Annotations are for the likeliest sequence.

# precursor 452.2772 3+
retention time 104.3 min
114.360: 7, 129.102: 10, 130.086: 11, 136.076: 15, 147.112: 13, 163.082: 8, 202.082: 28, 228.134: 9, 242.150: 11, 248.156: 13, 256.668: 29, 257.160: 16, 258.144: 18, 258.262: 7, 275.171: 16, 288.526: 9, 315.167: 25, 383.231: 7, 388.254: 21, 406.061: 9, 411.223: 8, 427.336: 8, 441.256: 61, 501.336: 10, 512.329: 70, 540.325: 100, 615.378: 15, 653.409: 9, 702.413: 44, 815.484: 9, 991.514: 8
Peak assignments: y1 147.11, y2 275.17, y3 388.25, y4 501.34, y5 615.38, y6 702.41, y7 815.48, b4 441.26, b5 540.33, b6 653.41, y1-H2O 129.10, y1-NH3 130.09, y2-H2O 257.16, y2-NH3 258.14, a5 512.33, int(SN) 202.08, int(LN) 228.13, int(LQ) 242.15, int(LSN) 315.17
Sequence: GRLNVLSNILQK
Posterior probability: 99%
Mods: none; Chemical formula: C59H107N19O17; Monoisotopic mass: 1353.8092 Da; Mass error: +0.4 ppm; Matched intensity: 79%; Backbone bonds with an ion: 8 of 11

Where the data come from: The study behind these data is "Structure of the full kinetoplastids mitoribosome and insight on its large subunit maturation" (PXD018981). The study covers Leishmania tarentolae and Trypanosoma cruzi cruzi. Protease for the digest: trypsin. MS used: Q Exactive.